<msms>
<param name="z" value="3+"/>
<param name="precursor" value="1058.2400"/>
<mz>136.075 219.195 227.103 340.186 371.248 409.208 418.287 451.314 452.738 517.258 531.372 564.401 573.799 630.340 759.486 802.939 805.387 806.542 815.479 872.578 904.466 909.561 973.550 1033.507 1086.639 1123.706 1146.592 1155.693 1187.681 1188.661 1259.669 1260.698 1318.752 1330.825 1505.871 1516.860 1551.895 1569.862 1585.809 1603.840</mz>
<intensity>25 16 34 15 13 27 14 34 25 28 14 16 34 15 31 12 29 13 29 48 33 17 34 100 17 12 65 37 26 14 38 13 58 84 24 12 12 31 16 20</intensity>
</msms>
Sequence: [iTRAQ8plex]-NEADAVEIISGLSPDGLTLGTPIAM[Oxidation]LVR (probable)
Modified residues: an iTRAQ 8-plex tag on the N-terminus and oxidation on M25; Formula: C131[13C]7H234N35[15N]O46S; Calculated monoisotopic mass: 3171.7004 Da; Precursor error: -0.7 ppm; Bond coverage: 9 of 27; From protein: Chorismate synthase (PTTT1_LOCUS28382, A0A8J9X4I6); Taxon: Phaeodactylum tricornutum; Order not fixed by the main ion series: N1-V6, S10-S13, P14-L17, G20-T21, P22-R28
Annotated peaks: 815.479 (y7), 904.466 (b6), 973.550 (y9), 1033.507 (b7), 1086.639 (y10), 1146.592 (b8), 1187.681 (y11), 1259.669 (b9), 1505.871 (y15-64), 1569.862 (y15), 1603.840 (b13)

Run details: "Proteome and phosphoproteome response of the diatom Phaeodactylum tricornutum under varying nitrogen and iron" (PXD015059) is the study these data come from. Material from Phaeodactylum tricornutum was analysed. Sample conditions: material: cells. Digested with trypsin. Instrument for these spectra: LTQ Orbitrap Velos.